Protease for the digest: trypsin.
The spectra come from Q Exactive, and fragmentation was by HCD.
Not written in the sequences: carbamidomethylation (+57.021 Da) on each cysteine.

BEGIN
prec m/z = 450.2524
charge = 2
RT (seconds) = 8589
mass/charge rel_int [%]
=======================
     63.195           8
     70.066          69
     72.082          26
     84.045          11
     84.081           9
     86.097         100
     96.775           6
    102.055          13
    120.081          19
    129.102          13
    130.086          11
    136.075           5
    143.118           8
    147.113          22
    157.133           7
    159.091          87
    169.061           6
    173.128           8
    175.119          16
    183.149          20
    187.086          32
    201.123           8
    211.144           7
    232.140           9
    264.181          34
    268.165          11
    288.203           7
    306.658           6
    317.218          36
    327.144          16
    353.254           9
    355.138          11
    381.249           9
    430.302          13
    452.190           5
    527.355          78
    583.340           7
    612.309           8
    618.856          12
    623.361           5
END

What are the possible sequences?
EGWPIGIK, very strong, 98%

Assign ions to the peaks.
imm P 70.07; imm E-H2O 84.05; imm K-NH3 84.08; imm L/I 86.10; a1 102.06; y1-H2O 129.10; y1-NH3 130.09; y1 147.11; imm W 159.09; b2-H2O 169.06; internal PI-CO 183.15; internal PI 211.14; y5++ 264.18; internal PIG 268.17; y3 317.22; b3-H2O 355.14; internal PIGI 381.25; y4 430.30; b4-H2O 452.19; y5 527.36

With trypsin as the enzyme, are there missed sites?
Missed sites: 0.